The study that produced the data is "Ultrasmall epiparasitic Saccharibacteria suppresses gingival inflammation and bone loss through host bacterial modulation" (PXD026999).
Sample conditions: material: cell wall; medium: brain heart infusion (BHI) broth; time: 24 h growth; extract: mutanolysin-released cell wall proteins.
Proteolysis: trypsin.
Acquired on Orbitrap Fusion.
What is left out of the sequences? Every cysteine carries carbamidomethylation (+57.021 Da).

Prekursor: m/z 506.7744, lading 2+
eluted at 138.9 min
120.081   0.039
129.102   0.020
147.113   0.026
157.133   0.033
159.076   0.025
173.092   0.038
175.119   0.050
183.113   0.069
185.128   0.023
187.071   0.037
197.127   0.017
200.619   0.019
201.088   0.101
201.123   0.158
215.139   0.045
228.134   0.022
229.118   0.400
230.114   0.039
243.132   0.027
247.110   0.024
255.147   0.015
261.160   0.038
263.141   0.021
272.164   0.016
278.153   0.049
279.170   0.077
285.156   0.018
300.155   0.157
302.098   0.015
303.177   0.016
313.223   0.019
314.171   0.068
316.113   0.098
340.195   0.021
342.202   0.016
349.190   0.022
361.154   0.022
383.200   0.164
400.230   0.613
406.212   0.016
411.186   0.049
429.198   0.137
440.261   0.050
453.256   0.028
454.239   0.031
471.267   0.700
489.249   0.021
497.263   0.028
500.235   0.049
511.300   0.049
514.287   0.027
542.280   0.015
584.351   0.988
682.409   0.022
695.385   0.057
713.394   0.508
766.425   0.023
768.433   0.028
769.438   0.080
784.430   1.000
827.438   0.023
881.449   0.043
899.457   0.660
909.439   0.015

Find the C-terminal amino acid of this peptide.
Arginine, R.

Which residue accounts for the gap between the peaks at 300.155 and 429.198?
Taking the difference yields 129.043, in agreement with glutamate (E), residue mass 129.043.

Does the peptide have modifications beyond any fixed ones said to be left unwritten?
None.

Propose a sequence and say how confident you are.
* LDAELAPGAR | confident

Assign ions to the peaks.
157.133 = int. LA-CO, 159.076 = int. DA-CO, 173.092 = int. AE-CO, 175.119 = y1, 185.128 = int. LA, 187.071 = int. DA, 201.088 = int. AE, 201.123 = a2, 215.139 = int. EL-CO, 229.118 = b2, 243.132 = int. EL, 300.155 = b3, 303.177 = y3, 314.171 = int. AEL, 316.113 = int. DAE, 383.200 = y4-NH3, 400.230 = y4, 411.186 = b4-H2O, 429.198 = b4, 454.239 = y5-NH3, 471.267 = y5, 514.287 = a5, 542.280 = b5, 584.351 = y6, 695.385 = y7-H2O, 713.394 = y7, 766.425 = y8-H2O, 784.430 = y8, 881.449 = y9-H2O, 899.457 = y9